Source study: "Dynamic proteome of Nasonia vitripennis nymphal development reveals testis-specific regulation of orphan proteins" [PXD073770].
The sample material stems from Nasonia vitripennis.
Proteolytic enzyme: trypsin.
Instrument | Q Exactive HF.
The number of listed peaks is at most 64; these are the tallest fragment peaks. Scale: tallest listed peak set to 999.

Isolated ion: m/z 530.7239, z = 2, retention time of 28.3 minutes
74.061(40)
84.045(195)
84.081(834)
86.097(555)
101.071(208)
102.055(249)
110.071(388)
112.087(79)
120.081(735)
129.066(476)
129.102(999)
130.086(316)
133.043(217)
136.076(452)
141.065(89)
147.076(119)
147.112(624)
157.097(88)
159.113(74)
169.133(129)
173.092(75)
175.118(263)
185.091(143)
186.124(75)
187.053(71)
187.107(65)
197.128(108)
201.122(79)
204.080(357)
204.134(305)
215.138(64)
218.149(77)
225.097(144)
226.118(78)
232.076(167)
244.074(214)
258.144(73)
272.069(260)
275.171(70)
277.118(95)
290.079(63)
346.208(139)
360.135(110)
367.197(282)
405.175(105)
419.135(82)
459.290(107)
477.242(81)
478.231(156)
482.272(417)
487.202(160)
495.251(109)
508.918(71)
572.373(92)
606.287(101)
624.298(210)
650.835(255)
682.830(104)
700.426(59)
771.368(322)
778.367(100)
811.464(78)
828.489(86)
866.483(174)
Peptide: EC[+57.0215]FEQYGK 0.99
Share of listed intensity explained: 54%
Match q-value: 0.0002
Observed mass: 1059.433 Da
Order not fixed by the main ion series: E1-C2
What each peak is:
| m/z | ion |
|---|---|
| 129.102 | y1-H2O |
| 84.081 | immonium K-NH3 |
| 120.081 | immonium F |
| 147.112 | y1 |
| 136.076 | immonium Y |
| 771.368 | y6 |
| 130.086 | y1-NH3 |
| 204.134 | y2 |
| 367.197 | y3 |
| 272.069 | b2-H2O |
| 102.055 | a1 |
| 133.043 | immonium C(cam) |
| 624.298 | y5 |
| 101.071 | immonium Q |
| 84.045 | immonium E-H2O |
| 478.231 | y4-NH3 |
| 495.251 | y4 |
| 405.175 | internal FEQ |
| 606.287 | y5-H2O |
| 419.135 | b3-H2O |
| 477.242 | y4-H2O |
| 186.124 | y2-H2O |
| 187.107 | y2-NH3 |
| 290.079 | b2 |